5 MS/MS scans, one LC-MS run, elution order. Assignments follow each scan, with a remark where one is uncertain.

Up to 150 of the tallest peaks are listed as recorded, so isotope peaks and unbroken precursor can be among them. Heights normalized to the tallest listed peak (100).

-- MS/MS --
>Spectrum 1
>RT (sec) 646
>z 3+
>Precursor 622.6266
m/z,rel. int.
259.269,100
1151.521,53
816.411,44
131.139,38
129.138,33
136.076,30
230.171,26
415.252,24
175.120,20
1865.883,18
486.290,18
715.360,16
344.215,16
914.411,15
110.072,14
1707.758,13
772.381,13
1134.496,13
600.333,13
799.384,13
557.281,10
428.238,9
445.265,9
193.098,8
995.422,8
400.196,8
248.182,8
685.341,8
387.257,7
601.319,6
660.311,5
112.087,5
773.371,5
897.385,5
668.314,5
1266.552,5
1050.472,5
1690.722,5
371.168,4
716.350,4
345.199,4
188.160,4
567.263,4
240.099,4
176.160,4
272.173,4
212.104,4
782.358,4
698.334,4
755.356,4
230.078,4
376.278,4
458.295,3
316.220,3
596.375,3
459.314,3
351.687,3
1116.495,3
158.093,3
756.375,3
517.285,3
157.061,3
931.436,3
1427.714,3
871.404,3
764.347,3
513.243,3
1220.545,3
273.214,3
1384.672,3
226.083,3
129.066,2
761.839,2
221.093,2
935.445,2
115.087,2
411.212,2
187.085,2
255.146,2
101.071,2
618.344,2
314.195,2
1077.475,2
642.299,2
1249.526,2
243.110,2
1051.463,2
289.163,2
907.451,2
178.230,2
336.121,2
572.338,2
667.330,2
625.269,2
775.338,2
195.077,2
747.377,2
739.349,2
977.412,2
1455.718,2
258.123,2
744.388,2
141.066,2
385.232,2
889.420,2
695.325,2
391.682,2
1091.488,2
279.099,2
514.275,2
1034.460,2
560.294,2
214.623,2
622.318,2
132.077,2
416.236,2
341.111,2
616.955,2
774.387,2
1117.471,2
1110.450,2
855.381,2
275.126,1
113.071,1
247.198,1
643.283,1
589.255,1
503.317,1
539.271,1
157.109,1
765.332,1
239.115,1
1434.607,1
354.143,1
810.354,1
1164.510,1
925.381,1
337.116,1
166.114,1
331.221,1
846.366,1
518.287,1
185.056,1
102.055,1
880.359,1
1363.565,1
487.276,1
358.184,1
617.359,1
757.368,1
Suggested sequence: [TMT6plex]-NAANN[Deamidated]GYDNQENRR (almost certain)
Explained intensity: 61%
Bonds covered: 12 of 13
Protein: Sporulation cortex protein CoxA (coxA, P94446)
Measured neutral mass: 1864.858 Da
Annotated peaks: 175.120 y1, 331.221 y2, 166.114 y2++, 445.265 y3, 351.687 y5++, 816.411 y6, 931.436 y7, 1151.521 y9, 1266.552 y10, 761.839 y13++, 344.215 b1, 415.252 b2, 486.290 b3, 600.333 b4, 715.360 b5, 772.381 b6, 935.445 b7, 1050.472 b8, 1164.510 b9, 157.109 y1-H2O, 158.093 y1-NH3, 314.195 y2-NH3, 428.238 y3-NH3, 214.623 y3-NH3++, 557.281 y4-NH3, 685.341 y5-NH3, 799.384 y6-NH3, 400.196 y6-NH3++, 914.411 y7-NH3, 1077.475 y8-NH3, 1134.496 y9-NH3, 567.263 y9-H2O++, 1249.526 y10-NH3, 625.269 y10-NH3++, 1363.565 y11-NH3, 1434.607 y12-NH3, 698.334 b5-NH3, 755.356 b6-NH3, 316.220 a1, 387.257 a2, 458.295 a3, 572.338 a4, 744.388 a6, 907.451 a7, 616.955 parent-NH3+++, 1865.883 parent, 193.098 int(GY-CO), 221.093 int(GY), 230.078 int(NN[Deamidated]), 243.110 int(NQ), 279.099 int(YD), 336.121 int(N[Deamidated]GY), 101.071 imm(Q), 102.055 imm(E), 112.087 imm(R-NH3), 136.076 imm(Y), 230.171 whole tag, 129.138 tag reporter, 131.139 tag reporter

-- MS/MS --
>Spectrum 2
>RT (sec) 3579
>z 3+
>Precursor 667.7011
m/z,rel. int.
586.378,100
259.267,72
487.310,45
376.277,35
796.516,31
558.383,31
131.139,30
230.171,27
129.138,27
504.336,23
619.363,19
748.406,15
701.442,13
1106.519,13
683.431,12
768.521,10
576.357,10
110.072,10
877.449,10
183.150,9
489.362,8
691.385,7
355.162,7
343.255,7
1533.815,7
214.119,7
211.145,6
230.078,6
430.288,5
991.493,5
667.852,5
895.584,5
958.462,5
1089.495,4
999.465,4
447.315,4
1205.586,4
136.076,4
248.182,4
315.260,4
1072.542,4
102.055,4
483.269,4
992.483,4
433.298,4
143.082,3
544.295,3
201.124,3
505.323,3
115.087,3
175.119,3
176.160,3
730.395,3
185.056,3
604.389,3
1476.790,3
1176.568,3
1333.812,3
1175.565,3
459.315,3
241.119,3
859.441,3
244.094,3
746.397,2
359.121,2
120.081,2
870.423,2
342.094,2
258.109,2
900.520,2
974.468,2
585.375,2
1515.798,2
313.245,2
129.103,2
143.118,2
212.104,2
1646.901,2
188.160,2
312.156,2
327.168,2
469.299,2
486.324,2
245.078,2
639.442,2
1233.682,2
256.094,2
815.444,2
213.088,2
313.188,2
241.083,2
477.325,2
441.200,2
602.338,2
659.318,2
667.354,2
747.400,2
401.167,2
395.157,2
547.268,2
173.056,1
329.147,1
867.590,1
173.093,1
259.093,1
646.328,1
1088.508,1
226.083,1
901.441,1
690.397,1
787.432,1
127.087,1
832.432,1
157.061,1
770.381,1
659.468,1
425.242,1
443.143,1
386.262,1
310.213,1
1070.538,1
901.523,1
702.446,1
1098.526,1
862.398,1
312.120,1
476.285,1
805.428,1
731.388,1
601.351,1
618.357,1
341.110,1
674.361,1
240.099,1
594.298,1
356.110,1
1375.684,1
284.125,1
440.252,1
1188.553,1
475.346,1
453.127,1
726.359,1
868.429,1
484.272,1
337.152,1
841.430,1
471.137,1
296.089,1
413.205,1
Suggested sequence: [TMT6plex]-ISGVPIVN[Deamidated]NEEDQK[TMT6plex] (about even) / [TMT6plex]-ISGVPIVNN[Deamidated]EEDQK[TMT6plex] (about even)
Protein: Inosine-5'-monophosphate dehydrogenase (guaB, P21879)
Measured neutral mass: 2000.081 Da
Annotated peaks for the leading candidate: 376.277 y1, 504.336 y2, 619.363 y3, 748.406 y4, 877.449 y5, 991.493 y6, 1106.519 y7, 1205.586 y8, 343.255 b1, 430.288 b2, 487.310 b3, 586.378 b4, 683.431 b5, 796.516 b6, 895.584 b7, 486.324 y2-H2O, 601.351 y3-H2O, 602.338 y3-NH3, 730.395 y4-H2O, 859.441 y5-H2O, 974.468 y6-NH3, 1088.508 y7-H2O, 1089.495 y7-NH3, 1188.553 y8-NH3, 594.298 y8-H2O++, 469.299 b3-H2O, 315.260 a1, 459.315 a3, 558.383 a4, 768.521 a6, 867.590 a7, 183.150 int(PI-CO), 211.145 int(PI), 226.083 int(NE-H2O), 230.078 int(N[Deamidated]N), 241.083 int(EE-H2O), 244.094 int(NE), 245.078 int(ED), 259.093 int(EE), 310.213 int(VPI), 329.147 int(VN[Deamidated]N), 341.110 int(N[Deamidated]NE-H2O), 359.121 int(N[Deamidated]NE), 425.242 int(PIVN[Deamidated]), 102.055 imm(E), 230.171 whole tag, 129.138 tag reporter, 131.139 tag reporter

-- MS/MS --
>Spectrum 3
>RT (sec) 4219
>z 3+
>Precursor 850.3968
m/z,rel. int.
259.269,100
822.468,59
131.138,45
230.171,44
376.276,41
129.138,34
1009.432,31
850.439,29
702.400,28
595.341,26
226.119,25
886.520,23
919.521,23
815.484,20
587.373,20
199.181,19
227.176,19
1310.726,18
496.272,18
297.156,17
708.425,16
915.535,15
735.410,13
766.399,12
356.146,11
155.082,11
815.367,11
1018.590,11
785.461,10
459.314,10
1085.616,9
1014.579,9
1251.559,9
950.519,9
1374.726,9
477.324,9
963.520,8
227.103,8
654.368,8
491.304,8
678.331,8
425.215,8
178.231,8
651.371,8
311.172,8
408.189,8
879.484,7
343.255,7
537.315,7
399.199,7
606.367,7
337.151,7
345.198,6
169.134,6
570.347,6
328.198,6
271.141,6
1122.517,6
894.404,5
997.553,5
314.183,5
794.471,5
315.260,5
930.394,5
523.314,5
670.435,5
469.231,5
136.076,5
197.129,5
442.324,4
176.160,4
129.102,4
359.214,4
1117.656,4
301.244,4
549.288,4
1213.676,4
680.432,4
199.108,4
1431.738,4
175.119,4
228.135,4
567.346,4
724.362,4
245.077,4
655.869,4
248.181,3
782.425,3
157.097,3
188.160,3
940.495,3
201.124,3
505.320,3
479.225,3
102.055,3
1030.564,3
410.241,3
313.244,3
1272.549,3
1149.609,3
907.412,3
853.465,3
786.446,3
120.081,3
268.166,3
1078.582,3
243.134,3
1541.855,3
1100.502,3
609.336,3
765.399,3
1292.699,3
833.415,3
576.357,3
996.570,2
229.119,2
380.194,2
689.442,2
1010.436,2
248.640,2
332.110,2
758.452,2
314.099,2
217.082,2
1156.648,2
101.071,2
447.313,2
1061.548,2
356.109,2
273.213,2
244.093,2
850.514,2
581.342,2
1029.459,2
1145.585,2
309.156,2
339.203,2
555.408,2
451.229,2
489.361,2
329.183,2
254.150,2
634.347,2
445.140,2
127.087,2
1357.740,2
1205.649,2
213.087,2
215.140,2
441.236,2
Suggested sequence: [TMT6plex]-N[Deamidated]GFETDDLEIDESAQYDK[TMT6plex] with an M+1 precursor (highly likely)
Explained intensity: 23%
Bonds covered: 13 of 17
Protein: Sporulation protein YpeB (ypeB, P38490)
Measured neutral mass: 2548.169 Da (M+1 peak)
Annotated peaks: 376.276 y1, 491.304 y2, 654.368 y3, 782.425 y4, 853.465 y5, 940.495 y6, 345.198 b1, 549.288 b3, 678.331 b4, 894.404 b6, 1009.432 b7, 1122.517 b8, 1251.559 b9, 765.399 y4-NH3, 101.071 imm(Q), 102.055 imm(E), 120.081 imm(F), 136.076 imm(Y), 230.171 whole tag, 129.138 tag reporter, 131.138 tag reporter, 766.399 y4-NH3 isotope, 1010.436 b7 isotope

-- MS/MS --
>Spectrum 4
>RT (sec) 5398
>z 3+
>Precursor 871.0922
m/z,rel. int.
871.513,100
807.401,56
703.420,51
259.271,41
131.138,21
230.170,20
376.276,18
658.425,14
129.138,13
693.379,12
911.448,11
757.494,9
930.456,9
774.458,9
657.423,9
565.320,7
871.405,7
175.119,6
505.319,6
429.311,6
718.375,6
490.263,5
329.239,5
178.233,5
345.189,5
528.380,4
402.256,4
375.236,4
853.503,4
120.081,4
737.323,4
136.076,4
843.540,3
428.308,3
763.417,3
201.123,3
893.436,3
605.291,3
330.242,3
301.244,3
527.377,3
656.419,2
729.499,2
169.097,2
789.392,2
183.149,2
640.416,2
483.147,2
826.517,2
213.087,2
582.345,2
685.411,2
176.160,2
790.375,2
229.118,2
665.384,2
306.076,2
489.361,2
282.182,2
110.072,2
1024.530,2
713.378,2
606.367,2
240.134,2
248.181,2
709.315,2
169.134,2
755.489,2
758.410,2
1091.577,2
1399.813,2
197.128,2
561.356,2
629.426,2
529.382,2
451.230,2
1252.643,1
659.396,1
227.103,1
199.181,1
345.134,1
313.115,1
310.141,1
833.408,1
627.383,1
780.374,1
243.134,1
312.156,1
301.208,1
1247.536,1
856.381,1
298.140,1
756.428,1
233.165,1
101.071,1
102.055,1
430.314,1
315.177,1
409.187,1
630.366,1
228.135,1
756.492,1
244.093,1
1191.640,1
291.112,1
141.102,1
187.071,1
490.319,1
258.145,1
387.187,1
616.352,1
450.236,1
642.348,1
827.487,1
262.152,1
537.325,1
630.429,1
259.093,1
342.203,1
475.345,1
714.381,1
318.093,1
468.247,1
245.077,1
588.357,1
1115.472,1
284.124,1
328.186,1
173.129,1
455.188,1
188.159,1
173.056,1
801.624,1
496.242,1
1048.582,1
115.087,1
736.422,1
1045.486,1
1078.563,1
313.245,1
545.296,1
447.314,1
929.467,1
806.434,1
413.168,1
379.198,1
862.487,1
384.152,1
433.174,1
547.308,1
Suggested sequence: [TMT6plex]-ATYQW[Dioxidation]LIDISDDPDLNDSLR (about even)
Measured neutral mass: 2610.255 Da
Annotated peaks: 175.119 y1, 375.236 y3, 490.263 y4, 929.467 y8, 301.208 b1, 402.256 b2, 565.320 b3, 693.379 b4, 911.448 b5, 1024.530 b6, 1252.643 b8, 547.308 b3-H2O, 893.436 b5-H2O, 537.325 a3, 665.384 a4, 101.071 imm(Q), 136.076 imm(Y), 230.170 whole tag, 129.138 tag reporter, 131.138 tag reporter

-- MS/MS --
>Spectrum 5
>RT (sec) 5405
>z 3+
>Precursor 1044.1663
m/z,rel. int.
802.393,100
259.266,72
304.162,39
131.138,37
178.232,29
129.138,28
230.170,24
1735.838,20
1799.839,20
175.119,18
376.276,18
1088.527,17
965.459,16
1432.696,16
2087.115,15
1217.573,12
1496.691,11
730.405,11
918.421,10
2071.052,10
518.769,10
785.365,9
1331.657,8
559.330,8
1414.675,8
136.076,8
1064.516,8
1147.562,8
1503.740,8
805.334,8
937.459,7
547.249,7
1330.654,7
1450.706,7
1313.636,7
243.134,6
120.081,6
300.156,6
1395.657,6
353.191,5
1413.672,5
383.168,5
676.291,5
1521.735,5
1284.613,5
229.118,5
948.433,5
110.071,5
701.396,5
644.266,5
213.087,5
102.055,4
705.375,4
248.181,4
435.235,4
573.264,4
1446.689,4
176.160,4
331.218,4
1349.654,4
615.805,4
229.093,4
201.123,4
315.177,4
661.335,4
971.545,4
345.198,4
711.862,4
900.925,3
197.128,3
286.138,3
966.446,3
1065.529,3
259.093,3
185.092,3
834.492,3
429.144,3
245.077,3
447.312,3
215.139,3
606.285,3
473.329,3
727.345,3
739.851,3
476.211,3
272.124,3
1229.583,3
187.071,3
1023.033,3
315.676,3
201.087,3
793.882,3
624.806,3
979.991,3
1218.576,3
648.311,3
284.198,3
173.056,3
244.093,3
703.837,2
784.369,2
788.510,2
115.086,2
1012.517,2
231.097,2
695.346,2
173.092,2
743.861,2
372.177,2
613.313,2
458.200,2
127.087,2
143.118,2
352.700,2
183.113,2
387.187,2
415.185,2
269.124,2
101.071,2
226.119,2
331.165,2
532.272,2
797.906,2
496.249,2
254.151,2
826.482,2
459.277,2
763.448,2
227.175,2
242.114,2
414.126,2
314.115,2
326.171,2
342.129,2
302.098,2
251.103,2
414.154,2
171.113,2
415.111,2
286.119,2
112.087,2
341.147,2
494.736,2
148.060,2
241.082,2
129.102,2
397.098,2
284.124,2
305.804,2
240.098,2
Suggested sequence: [TMT6plex]-DREGN[Deamidated]YVM[Oxidation]TTTAVDIEGLLEEAGDER with an M+1 precursor (highly likely)
Explained intensity: 56%
Bonds covered: 15 of 25
Protein: Catechol-2,3-dioxygenase (catE, P54721)
Measured neutral mass: 3129.477 Da (M+1 peak)
Annotated peaks: 175.119 y1, 304.162 y2, 476.211 y4, 547.249 y5, 676.291 y6, 805.334 y7, 918.421 y8, 1088.527 y10, 1217.573 y11, 1330.654 y12, 345.198 b1, 802.393 b5, 965.459 b6, 1064.516 b7, 606.285 b8++, 1799.839 b14, 458.200 y4-H2O, 1313.636 y12-NH3, 900.925 y17-NH3++, 613.313 b3-NH3, 785.365 b5-NH3, 948.433 b6-NH3, 1147.562 b8-CH4SO, 1349.654 b10-CH4SO, 1395.657 b10-H2O, 1450.706 b11-CH4SO, 1496.691 b11-H2O, 1521.735 b12-CH4SO, 1735.838 b14-CH4SO, 937.459 a6, 143.118 int(AV-CO), 171.113 int(AV), 173.056 int(GN[Deamidated]), 173.092 int(TA), 187.071 int(EG), 201.087 int(EA), 201.123 int(DI-CO), 215.139 int(IE-CO), 227.175 int(LL), 229.118 int(DI), 231.097 int(EE-CO), 241.082 int(EE-H2O), 243.134 int(IE), 244.093 int(AGD), 245.077 int(DE), 259.093 int(EE), 284.198 int(GLL), 286.138 int(AVD), 300.156 int(IEG), 302.098 int(EGN[Deamidated]), 372.177 int(LEE), 387.187 int(TAVD), 415.185 int(DIEG), 102.055 imm(E), 112.087 imm(R-NH3), 136.076 imm(Y), 230.170 whole tag, 129.138 tag reporter, 131.138 tag reporter, 1218.576 y11 isotope, 1331.657 y12 isotope

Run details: In terms of species, the sample is from Bacillus subtilis PY79. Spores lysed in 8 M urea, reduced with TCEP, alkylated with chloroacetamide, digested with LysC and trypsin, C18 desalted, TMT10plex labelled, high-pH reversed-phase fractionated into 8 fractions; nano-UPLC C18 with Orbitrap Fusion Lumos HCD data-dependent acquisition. Sample conditions: strain: PY79; material: mature spores; extract: high pH reversed-phase peptide fraction; fraction: 1. Enzyme: trypsin.